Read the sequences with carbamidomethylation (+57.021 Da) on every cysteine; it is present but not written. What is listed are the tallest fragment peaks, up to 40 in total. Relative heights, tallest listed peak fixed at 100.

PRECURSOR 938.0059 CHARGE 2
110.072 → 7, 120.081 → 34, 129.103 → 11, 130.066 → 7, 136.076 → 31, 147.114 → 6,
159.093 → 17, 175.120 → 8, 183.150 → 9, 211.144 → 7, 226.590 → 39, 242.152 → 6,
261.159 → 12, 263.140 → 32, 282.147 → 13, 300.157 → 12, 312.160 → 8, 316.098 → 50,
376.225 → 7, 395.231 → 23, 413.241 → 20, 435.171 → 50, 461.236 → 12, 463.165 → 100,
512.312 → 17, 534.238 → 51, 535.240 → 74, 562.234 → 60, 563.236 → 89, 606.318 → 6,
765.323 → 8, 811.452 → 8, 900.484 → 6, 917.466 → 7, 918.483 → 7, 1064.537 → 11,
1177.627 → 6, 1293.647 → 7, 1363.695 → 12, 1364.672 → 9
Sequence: (+27.99)-IASLVADIFANTAVAENK
Confidence: 85%
Mods: formylation on the N-terminus
Formula: C83H135N21O28
Monoisotopic mass: 1873.9785 Da
Precursor error: +10.0 ppm
Explained intensity: 23%
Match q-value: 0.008
Peak labels: y1 = 147.11; y2 = 261.16; y4 = 461.24; y9 = 917.47; y10 = 1064.54; y11 = 1177.63; y13 = 1363.70; b3 = 300.16; b4 = 413.24; b5 = 512.31; b8 = 811.45; y1-H2O = 129.10; b3-H2O = 282.15; b4-H2O = 395.23; internal AVA = 242.15; F immonium = 120.08

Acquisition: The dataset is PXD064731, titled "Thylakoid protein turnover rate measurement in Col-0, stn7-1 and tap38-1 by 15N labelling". The sample was taken from Arabidopsis thaliana. The enzyme used for digestion was trypsin. The mass spectrometer used was Orbitrap Exploris 240, with HCD as the fragmentation method.